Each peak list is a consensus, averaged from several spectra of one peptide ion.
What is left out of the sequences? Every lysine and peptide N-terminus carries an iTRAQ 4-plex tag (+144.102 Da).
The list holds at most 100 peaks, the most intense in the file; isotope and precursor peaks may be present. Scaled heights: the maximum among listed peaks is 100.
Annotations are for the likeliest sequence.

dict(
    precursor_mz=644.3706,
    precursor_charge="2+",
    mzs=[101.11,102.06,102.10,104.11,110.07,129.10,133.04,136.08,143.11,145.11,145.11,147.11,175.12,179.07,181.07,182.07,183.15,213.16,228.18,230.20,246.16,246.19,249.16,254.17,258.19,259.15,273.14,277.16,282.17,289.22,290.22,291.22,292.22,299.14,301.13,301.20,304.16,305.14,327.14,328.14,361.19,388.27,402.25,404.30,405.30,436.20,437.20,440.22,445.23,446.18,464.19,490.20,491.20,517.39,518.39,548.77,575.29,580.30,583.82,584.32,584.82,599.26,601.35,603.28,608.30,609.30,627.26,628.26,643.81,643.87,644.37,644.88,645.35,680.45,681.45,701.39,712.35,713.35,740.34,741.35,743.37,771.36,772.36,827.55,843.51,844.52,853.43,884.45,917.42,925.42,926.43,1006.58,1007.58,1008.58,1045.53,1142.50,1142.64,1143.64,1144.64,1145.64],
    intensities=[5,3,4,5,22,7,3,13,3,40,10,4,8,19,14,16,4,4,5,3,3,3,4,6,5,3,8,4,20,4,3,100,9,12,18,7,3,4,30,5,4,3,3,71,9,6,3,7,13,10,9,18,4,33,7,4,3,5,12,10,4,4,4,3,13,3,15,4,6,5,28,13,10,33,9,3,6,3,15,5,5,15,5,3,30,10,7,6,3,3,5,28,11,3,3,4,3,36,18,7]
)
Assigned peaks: y1 = 291.22; y2 = 404.30; y3 = 517.39; y4 = 680.45; y5 = 843.51; y6 = 1006.58; b1 = 282.17; b2 = 445.23; b3 = 608.30; b4 = 771.36; b5 = 884.45; a1 = 254.17; a3 = 580.30; a4 = 743.37; parent^2 = 644.37; YI-CO internal = 249.16; YI internal = 277.16; YY-CO internal = 299.14; YY internal = 327.14; YYI internal = 440.22; YYY internal = 490.20; YYYI internal = 603.28; imm(H) = 110.07; imm(Y) = 136.08; cleaved tag = 145.11; y1 isotope = 292.22; YY internal isotope = 328.14; y2 isotope = 405.30; YYY internal isotope = 491.20; y3 isotope = 518.39; b3 isotope = 609.30; parent^2 isotope = 644.88; y4 isotope = 681.45; b4 isotope = 772.36; y5 isotope = 844.52; y6 isotope = 1007.58; y6 2nd isotope = 1008.58
ID: HYYYIIK (prob. 99%)
PTMs: only the fixed ones; Formula: C59[13C]6H94N12[15N]2O13; Bonds covered: 6 of 6

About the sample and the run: In terms of species, the sample is from Plasmodium falciparum. These are HCD spectra.